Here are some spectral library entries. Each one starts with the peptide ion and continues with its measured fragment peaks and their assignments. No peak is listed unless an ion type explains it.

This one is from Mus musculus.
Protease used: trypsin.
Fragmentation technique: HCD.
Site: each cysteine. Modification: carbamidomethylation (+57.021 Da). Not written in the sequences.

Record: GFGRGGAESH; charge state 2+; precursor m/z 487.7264
156.077:100 y1
110.072:87 imm H
732.343:33 b8
704.348:30 a8
791.380:29 a9
243.109:24 y2
225.098:20 y2-H2O
177.103:19 a2
120.081:16 imm F
819.375:14 b9
575.305:10 a7
801.363:10 b9-H2O
603.299:7 b7
418.220:7 b4
205.097:5 b2
102.055:4 imm E
478.721:4 precursor-H2O^2
532.260:3 b6
112.087:3 imm R-NH3
186.088:2 internal GGA
401.194:2 b4-NH3
586.272:2 b7-NH3
770.354:2 y8
753.327:2 y8-NH3
354.140:2 y3-H2O
557.233:2 y6
How sure: 99%

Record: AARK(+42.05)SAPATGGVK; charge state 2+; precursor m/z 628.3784
619.865:100 precursor-NH3^2
129.102:52 y1-H2O
147.113:40 y1
505.791:40 b11^2
619.373:37 precursor-H2O^2
130.086:33 y1-NH3
993.548:31 b11-NH3
610.367:30 b6-NH3
555.325:23 b12^2
778.457:19 b8-NH3
360.224:17 y4
1092.616:13 b12-NH3
461.272:12 y5
246.181:11 y2
879.504:10 b9-NH3
700.399:9 y8
936.525:9 b10-NH3
538.346:9 b5-H2O
115.087:8 a2
303.203:8 y3
497.279:8 b11-NH3^2
314.200:7 b6^2
477.280:7 b10^2
299.182:6 b3
216.098:6 internal TGG
539.329:6 b5-NH3
448.770:6 b9^2
1010.577:6 b11
270.145:5 internal PAT
398.245:5 b8^2
546.813:5 b12-NH3^2
252.134:5 internal PAT-H2O
787.433:5 y9
How sure: 90%